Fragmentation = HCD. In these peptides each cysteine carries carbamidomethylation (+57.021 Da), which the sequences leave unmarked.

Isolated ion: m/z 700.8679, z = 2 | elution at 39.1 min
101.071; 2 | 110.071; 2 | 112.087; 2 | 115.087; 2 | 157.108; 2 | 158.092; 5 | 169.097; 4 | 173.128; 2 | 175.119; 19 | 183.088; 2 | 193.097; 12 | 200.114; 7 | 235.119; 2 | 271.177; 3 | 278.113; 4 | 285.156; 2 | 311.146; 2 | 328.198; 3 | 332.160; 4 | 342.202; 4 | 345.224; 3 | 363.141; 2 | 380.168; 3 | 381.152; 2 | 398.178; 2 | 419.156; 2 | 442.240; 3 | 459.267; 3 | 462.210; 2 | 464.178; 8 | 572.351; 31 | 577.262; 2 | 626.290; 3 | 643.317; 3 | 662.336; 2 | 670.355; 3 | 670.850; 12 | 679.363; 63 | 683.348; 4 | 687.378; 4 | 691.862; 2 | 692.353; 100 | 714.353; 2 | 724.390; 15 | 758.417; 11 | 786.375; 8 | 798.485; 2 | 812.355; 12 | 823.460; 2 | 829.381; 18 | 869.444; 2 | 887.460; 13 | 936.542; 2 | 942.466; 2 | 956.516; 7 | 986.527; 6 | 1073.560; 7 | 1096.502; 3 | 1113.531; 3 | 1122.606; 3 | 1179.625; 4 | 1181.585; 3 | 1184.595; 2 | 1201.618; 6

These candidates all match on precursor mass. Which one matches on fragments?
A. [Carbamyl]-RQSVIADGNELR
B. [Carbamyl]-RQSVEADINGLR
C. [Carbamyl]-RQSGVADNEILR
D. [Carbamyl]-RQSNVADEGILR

[Carbamyl]-RQSVEADINGLR (B).

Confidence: 99%
Annotated peaks:
- 692.353: parent-NH3^2
- 572.351: y5
- 175.119: y1
- 829.381: b7
- 887.460: y8
- 812.355: b7-NH3
- 758.417: y7
- 200.114: b1
- 1073.560: y10
- 986.527: y9
- 1201.618: y11
- 158.092: y1-NH3
- 687.378: y6
- 626.290: b5-NH3
- 1096.502: b10-NH3
- 670.355: y6-NH3
- 442.240: y4-NH3
- 643.317: b5
- 1113.531: b10
- 345.224: y3
- 459.267: y4
- 328.198: y3-NH3
- 271.177: y2-NH3
- 311.146: b2-NH3
- 869.444: y8-H2O
- 398.178: b3-NH3
- 1184.595: y11-NH3
- 112.087: imm(R-NH3)
- 691.862: parent-H2O^2
- 942.466: b8
- 157.108: y1-H2O
- 714.353: b6
- 285.156: internal ING
- 101.071: imm(Q)